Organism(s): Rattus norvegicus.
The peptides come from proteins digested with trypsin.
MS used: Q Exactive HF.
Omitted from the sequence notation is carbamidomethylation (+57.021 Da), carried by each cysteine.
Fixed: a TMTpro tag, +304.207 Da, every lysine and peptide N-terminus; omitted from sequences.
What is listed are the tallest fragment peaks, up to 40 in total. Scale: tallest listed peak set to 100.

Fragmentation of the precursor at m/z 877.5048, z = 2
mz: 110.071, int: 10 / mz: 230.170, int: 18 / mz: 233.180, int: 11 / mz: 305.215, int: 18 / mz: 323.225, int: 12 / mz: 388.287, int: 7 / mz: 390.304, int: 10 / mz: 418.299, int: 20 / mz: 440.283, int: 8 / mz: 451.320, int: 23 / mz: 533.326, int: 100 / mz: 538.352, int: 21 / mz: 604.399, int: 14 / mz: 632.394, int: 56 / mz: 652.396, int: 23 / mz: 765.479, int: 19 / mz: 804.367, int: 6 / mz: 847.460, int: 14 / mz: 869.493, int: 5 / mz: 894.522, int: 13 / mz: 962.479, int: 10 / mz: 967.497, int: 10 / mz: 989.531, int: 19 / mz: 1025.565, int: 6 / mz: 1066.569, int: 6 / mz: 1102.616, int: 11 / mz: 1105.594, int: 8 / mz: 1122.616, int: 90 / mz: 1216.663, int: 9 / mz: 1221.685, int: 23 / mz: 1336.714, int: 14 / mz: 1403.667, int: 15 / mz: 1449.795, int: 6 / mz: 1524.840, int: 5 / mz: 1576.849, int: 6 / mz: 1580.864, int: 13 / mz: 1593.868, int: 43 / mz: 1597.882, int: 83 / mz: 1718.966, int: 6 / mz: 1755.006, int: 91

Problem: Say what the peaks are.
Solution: y1 +K 451.320 | y2 +S 538.352 | y3 +N 652.396 | y4 +L 765.479 | y5 +E 894.522 | y6 +M 1025.565 | y7 +P 1122.616 | y8 +V 1221.685 | y9 +D 1336.714 | b1 +L 418.299 | b2 +D 533.326 | b3 +V 632.394 | b6 +PME 989.531 | b7 +L 1102.616 | b8 +N 1216.663 | y7-NH3 1105.594 | a1 390.304 | a3 604.399 | tag ion 305.215

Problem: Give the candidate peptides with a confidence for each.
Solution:
1. LDVPMELNSK (99%)

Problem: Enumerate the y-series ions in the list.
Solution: y1, y2, y3, y4, y5, y6, y7, y8 and y9.

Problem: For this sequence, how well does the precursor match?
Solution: Compared with the calculated m/z (877.5043), the error amounts to +0.5 ppm.